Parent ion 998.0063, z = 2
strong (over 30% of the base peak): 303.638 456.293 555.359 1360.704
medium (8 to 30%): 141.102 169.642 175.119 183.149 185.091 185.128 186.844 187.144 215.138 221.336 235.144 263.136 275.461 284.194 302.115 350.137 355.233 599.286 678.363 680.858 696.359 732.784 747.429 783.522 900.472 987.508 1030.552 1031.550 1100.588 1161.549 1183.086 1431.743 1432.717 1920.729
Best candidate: TLTTM(+15.99)APYLSTEDVPLAR
Confidence: 99%
PTMs: oxidation on M5 | Elemental formula: C87H143N21O30S | Matched intensity: 54% | Cleavages seen: 9 of 17 | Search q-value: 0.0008 | Species: Homo sapiens | Stretches of unproven order: T1-L2, T3-M5, P7-Y8, T11-D13, P15-A17
Peak labels:
1360.704  y12
555.359  y5
456.293  y4
987.508  y9
1431.743  y13
175.119  y1
1100.588  y10
215.138  b2
900.472  y8
187.144  a2
680.858  y12^2+
185.128  int(LA)
350.137  int(TTM(+15.99))

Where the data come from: Species listed for the study: Caenorhabditis elegans and Homo sapiens. Enzyme used for proteolysis: trypsin. The fragmentation method was HCD, and the measurements were made on Q Exactive HF.